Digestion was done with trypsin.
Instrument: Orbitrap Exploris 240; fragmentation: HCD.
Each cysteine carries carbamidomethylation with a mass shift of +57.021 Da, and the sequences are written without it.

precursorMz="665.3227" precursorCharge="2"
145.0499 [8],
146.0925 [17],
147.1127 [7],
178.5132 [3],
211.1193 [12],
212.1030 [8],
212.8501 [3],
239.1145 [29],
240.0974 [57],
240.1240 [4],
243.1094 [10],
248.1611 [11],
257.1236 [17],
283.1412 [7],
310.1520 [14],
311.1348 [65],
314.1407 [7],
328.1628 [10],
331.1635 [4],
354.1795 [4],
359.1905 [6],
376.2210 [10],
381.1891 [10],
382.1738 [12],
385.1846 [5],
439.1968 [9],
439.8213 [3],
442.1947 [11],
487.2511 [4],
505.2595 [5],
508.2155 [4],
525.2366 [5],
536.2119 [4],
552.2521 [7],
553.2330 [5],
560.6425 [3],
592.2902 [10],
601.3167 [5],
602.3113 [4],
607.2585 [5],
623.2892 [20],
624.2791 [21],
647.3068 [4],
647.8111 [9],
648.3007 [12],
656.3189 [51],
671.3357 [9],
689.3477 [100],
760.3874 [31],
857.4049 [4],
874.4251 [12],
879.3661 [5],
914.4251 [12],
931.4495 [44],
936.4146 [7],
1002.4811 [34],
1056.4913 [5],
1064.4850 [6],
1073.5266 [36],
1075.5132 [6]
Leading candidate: QQAAGNAPSEQTK
ID confidence: 99%
Modifications: none
Chemical formula: C53H88N18O22
Monoisotopic mass: 1328.6321 Da
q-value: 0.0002
Neutral mass: 1328.631 Da
Peak assignments:
m/z 147.1127: y1
m/z 239.1145: b2-H2O
m/z 240.0974: b2-NH3
m/z 243.1094: internal-AGN
m/z 248.1611: y2
m/z 257.1236: b2
m/z 283.1412: internal-NAP
m/z 310.1520: b3-H2O
m/z 311.1348: b3-NH3
m/z 328.1628: b3
m/z 359.1905: y3-NH3
m/z 376.2210: y3
m/z 381.1891: b4-H2O
m/z 382.1738: b4-NH3
m/z 439.1968: b5-NH3
m/z 442.1947: internal-PSEQ
m/z 487.2511: y4-H2O
m/z 505.2595: y4
m/z 552.2521: b6-H2O
m/z 553.2330: b6-NH3
m/z 592.2902: y5
m/z 623.2892: b7-H2O
m/z 624.2791: b7-NH3
m/z 656.3189: parent-H2O++
m/z 671.3357: y6-H2O
m/z 689.3477: y6
m/z 760.3874: y7
m/z 857.4049: y8-NH3
m/z 874.4251: y8
m/z 914.4251: y9-NH3
m/z 931.4495: y9
m/z 936.4146: b10-H2O
m/z 1002.4811: y10
m/z 1056.4913: y11-NH3
m/z 1064.4850: b11-H2O
m/z 1073.5266: y11